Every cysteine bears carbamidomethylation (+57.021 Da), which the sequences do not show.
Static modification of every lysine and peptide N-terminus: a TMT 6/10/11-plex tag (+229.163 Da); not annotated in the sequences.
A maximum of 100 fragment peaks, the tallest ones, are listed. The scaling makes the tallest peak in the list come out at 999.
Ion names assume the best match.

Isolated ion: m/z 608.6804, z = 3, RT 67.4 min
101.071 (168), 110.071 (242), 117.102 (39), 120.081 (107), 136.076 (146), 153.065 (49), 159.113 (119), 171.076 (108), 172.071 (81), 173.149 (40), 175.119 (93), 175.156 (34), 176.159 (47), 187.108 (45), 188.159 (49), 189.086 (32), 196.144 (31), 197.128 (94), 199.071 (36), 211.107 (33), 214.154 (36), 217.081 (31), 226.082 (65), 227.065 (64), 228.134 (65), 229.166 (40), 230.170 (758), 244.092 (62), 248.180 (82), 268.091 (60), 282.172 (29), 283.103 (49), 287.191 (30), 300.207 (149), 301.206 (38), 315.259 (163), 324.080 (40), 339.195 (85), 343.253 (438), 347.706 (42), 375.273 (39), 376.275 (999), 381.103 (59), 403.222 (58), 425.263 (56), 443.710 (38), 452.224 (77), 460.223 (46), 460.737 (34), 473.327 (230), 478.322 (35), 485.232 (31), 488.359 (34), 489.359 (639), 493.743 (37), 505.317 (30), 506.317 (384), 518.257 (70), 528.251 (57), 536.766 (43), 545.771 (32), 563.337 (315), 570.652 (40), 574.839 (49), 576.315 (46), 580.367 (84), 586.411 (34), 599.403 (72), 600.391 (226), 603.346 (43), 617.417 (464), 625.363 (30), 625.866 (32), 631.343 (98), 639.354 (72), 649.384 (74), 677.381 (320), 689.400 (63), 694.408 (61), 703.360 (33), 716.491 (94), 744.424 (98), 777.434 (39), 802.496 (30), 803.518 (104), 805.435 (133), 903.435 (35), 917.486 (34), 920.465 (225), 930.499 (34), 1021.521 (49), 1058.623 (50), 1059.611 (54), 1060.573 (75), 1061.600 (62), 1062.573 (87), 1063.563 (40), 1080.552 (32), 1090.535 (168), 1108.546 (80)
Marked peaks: 376.275 y(1) +K, 489.359 y(2) +L, 617.417 y(3) +Q, 716.491 y(4) +V, 803.518 y(5) +S, 631.343 y(9)^2+, 343.253 b(1) +I, 506.317 b(2) +Y, 563.337 b(3) +G, 677.381 b(4) +N, 805.435 b(5) +Q, 920.465 b(6) +D, 1021.521 b(7) +T, 1108.546 b(8) +S, 599.403 y(3)-H2O, 600.391 y(3)-NH3, 903.435 b(6)-NH3, 1090.535 b(8)-H2O, 315.259 a(1), 478.322 a(2), 649.384 a(4), 1080.552 a(8), 159.113 int SV-CO, 171.076 int TS-H2O, 172.071 int GN, 187.108 int SV, 189.086 int TS, 199.071 int DT-H2O, 217.081 int DT, 228.134 int VQ, 244.092 int QD, 101.071 imm Q, 136.076 imm Y, 230.170 cleaved tag
Best candidate: IYGNQDTSVQLK
Assignment confidence: 99%
Runners-up: n/a
Calculated mass: 1823.0195 Da
Precursor mass error: -0.0 ppm
Intensity explained: 64%
Bonds covered: 11 of 11
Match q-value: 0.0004
Observed mass: 1823.019 Da
Residues whose order the peaks leave open: none

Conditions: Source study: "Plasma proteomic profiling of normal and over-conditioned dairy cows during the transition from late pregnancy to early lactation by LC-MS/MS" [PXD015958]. Sample origin: Bos taurus. Sample details: strain: Holstein; material: blood plasma. Enzyme used for proteolysis: trypsin. Instrument used: Q Exactive Plus.